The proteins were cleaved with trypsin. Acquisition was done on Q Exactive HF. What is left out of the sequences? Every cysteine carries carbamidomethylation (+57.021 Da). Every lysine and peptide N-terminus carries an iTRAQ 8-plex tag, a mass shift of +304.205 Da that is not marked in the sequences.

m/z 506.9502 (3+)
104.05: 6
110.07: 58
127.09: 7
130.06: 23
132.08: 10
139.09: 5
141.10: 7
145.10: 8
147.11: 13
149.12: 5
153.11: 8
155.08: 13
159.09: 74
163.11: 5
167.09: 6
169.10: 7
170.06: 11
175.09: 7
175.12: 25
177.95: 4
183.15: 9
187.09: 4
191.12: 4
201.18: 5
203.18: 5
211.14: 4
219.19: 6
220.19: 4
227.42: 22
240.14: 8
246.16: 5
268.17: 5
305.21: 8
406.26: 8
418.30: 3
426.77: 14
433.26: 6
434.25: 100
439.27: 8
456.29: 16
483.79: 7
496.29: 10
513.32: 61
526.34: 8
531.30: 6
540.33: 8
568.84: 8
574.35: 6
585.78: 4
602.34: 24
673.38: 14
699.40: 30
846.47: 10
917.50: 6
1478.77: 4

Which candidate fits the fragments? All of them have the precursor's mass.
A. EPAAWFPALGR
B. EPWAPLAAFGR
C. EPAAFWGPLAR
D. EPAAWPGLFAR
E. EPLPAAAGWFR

Pick C, EPAAFWGPLAR. Matched b and y ions stand at 8 for A, 3 for B, 11 for C, 8 for D and 3 for E.

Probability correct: 0.99
Fragment ions: 175.12 y1 +R, 246.16 y2 +A, 456.29 y4 +PL, 513.32 y5 +G, 699.40 y6 +W, 846.47 y7 +F, 917.50 y8 +A, 434.25 b1 +E, 531.30 b2 +P, 602.34 b3 +A, 673.38 b4 +A, 439.27 y4-NH3, 496.29 y5-NH3, 406.26 a1, 574.35 a3, 127.09 internal-GP-CO, 141.10 internal-PA-CO, 155.08 internal-GP, 169.10 internal-PA, 183.15 internal-PL-CO, 211.14 internal-PL, 240.14 internal-PAA, 159.09 immonium W